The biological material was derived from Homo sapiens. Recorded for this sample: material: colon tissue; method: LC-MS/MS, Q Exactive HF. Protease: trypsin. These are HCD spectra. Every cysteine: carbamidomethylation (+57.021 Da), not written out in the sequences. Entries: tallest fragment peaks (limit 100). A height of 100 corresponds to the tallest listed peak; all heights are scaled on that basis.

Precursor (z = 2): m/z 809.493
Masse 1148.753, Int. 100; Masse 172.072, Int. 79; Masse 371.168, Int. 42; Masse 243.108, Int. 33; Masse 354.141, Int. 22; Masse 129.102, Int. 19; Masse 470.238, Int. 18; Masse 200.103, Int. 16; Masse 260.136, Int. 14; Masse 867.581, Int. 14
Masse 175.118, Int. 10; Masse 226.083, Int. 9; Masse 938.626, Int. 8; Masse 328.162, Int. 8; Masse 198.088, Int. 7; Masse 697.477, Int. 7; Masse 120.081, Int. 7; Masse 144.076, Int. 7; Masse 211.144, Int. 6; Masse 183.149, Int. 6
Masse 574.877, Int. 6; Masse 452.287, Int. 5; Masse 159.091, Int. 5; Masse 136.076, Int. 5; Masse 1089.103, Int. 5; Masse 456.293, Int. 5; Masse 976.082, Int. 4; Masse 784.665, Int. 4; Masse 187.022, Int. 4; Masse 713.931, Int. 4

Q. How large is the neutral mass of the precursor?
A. M = (m/z − 1.00728) × 2 = 1616.971 Da.

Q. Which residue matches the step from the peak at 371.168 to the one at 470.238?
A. The step is 99.070; valine (V) has residue mass 99.068 and matches it.

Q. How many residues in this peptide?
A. The peptide has 15 residues.

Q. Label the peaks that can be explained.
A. y1 at 175.118 | y4 at 456.293 | y6 at 697.477 | y8 at 867.581 | y9 at 938.626 | y11 at 1148.753 | y11(2+) at 574.877 | b1 at 172.072 | b2 at 243.108 | b3 at 371.168 | b4 at 470.238 | b2-NH3 at 226.083 | b3-NH3 at 354.141 | b14-NH3(2+) at 713.931 | a1 at 144.076 | internal PL-CO at 183.149 | internal AQ at 200.103 | internal PL at 211.144 | internal PLAAV at 452.287

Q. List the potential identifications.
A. [+43.0058]-QAQVPLAAVIKPLAR, probability 99%

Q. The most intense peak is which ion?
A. The annotation at m/z 1148.753 is y11, which stands for the last 11 residues (PLAAVIKPLAR), charge 1+.